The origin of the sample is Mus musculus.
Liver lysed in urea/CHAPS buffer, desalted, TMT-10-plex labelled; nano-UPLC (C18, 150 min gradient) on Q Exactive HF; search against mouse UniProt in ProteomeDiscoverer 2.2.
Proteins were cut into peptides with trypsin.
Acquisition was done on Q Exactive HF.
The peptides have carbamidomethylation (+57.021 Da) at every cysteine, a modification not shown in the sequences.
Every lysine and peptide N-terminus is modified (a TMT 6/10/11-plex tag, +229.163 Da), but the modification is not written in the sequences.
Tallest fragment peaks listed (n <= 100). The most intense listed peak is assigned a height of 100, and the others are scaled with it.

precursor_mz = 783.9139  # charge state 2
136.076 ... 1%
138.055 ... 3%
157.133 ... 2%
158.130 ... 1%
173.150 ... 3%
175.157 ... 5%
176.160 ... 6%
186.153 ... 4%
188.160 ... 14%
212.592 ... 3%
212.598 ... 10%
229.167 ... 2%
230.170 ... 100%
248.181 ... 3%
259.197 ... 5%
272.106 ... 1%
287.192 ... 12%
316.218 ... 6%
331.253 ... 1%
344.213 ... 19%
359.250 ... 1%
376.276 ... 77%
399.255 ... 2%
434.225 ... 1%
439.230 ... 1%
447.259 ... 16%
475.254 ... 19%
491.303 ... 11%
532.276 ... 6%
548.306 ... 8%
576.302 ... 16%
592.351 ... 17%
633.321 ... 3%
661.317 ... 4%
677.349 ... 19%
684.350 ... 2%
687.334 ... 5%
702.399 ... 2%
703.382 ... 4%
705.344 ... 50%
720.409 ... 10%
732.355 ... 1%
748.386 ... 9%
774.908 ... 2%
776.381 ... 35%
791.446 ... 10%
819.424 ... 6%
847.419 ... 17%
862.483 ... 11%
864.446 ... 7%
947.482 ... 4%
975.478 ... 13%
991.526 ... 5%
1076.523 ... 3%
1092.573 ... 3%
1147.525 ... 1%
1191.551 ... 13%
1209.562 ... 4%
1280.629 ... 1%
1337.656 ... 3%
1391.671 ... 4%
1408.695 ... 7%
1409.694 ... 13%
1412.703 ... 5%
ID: GGMTEAAQTDK
Probability: 99%
Modifications: only the fixed ones; Formula: C59[13C]8H113N15[15N]2O23S; Theoretical neutral mass: 1565.8125 Da; Intensity explained: 81%; Cleavages seen: 10 of 10; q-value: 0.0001; Order not fixed by the main ion series: none
Peak identities: {"230.170": "intact tag", "259.197": "a(1)", "287.192": "b(1)", "316.218": "a(2)", "344.213": "b(2)", "359.250": "y(1)-NH3", "376.276": "y(1)", "447.259": "a(3)", "475.254": "b(3)", "491.303": "y(2)", "548.306": "a(4)", "576.302": "b(4)", "592.351": "y(3)", "677.349": "a(5)", "687.334": "b(5)-H2O", "702.399": "y(4)-H2O", "703.382": "y(4)-NH3", "705.344": "b(5)", "720.409": "y(4)", "748.386": "a(6)", "774.908": "precursor-H2O(2+)", "776.381": "b(6)", "791.446": "y(5)", "819.424": "a(7)", "847.419": "b(7)", "862.483": "y(6)", "947.482": "a(8)", "975.478": "b(8)", "991.526": "y(7)", "1076.523": "b(9)", "1092.573": "y(8)", "1191.551": "b(10)", "1280.629": "y(10)"}